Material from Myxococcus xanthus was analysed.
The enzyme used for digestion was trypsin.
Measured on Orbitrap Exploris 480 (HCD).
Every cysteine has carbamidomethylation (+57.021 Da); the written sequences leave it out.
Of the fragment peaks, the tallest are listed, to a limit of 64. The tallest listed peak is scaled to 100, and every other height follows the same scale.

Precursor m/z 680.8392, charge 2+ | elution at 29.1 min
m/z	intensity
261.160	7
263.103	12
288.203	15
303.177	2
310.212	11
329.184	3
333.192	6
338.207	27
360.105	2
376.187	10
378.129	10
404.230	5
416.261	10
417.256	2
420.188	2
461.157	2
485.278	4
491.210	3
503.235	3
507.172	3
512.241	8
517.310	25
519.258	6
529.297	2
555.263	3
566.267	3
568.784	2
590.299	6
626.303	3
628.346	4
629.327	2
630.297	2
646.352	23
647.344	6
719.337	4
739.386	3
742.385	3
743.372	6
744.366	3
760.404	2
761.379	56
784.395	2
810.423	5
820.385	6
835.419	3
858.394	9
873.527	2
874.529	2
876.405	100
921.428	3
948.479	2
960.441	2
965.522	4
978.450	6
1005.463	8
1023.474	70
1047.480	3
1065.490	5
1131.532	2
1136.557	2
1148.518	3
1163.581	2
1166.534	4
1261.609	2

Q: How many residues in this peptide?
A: A total of 11 residues.

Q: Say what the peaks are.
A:
- y2 +IR, 288.203
- y3 +Q, 416.261
- y4 +T, 517.310
- y5 +E, 646.352
- y6 +D, 761.379
- y7 +D, 876.405
- y8 +F, 1023.474
- y8^2, 512.241
- y9 +I, 1136.557
- y9^2, 568.784
- b3 +[Gln->pyro-Glu]-QII, 338.207
- b4 +F, 485.278
- y5-H2O, 628.346
- y5-NH3, 629.327
- y6-H2O, 743.372
- y7-H2O, 858.394
- y8-H2O, 1005.463
- y8-H2O^2, 503.235
- a3, 310.212
- internal IF, 261.160
- internal FD, 263.103
- internal DDE, 360.105
- internal IFD, 376.187
- internal FDD, 378.129
- internal FDDE, 507.172

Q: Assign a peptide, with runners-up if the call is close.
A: [Gln->pyro-Glu]-QIIFDDETQIR
ID confidence: 99%

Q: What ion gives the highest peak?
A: m/z: 876.405 | Ion: y7 | Description: the last 7 residues (DDETQIR), charge 1+

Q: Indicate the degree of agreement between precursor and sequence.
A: The calculated m/z equals 680.8408; accordingly, the error equals -2.3 ppm.

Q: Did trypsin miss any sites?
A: No.